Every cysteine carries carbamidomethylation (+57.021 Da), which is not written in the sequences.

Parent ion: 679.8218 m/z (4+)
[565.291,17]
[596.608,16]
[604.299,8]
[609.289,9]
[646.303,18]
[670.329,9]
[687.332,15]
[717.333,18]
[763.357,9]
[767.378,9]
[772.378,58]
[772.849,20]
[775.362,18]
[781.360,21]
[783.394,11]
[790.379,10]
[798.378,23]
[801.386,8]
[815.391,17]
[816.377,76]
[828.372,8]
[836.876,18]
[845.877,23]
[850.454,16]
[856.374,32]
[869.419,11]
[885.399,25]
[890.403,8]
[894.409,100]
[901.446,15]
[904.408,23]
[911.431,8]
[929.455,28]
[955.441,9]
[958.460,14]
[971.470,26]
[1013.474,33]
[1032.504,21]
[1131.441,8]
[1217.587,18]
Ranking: {"KAETAGEEIPEQSEGQKEENLEDR": "fairly confident, 90%"}
Mods: none | Calculated mass: 2715.2471 Da | Precursor mass error: +4.0 ppm | Backbone bonds with an ion: 11 of 23 | Species: Toxoplasma gondii | Neutral mass: 2715.258 Da | Order not fixed by the main ion series: K1-E7, S13-E14, G15-Q16, N20-R24
What each peak is: 596.608 = y15+++ | 609.289 = y10++ | 646.303 = y5+ | 687.332 = b7+ | 717.333 = y12++ | 772.849 = y13-NH3++ | 775.362 = y6+ | 781.360 = y13++ | 798.378 = b8-H2O+ | 816.377 = b8+ | 836.876 = y14-H2O++ | 845.877 = y14++ | 885.399 = y15-H2O++ | 894.409 = y15++ | 904.408 = y7+ | 911.431 = b9-H2O+ | 929.455 = b9+ | 971.470 = b18++ | 1032.504 = y8+ | 1217.587 = y10+

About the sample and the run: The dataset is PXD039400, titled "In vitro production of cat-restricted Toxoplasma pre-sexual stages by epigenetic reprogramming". The study covers Homo sapiens and Toxoplasma gondii RH. Sample details: strain: RH AP2XII-1 mAID / AP2XI-2 mAID; material: infected human foreskin fibroblast cells; genotype: AP2XII-1 and AP2XI-2 conditional double knockdown (auxin-inducible degron); treatment: indole-3-acetic acid (AP2 depletion); time: 48 h; medium: DMEM with 10% fetal bovine serum. Enzymatic digestion was performed using trypsin. Acquisition instrument: Q Exactive HF.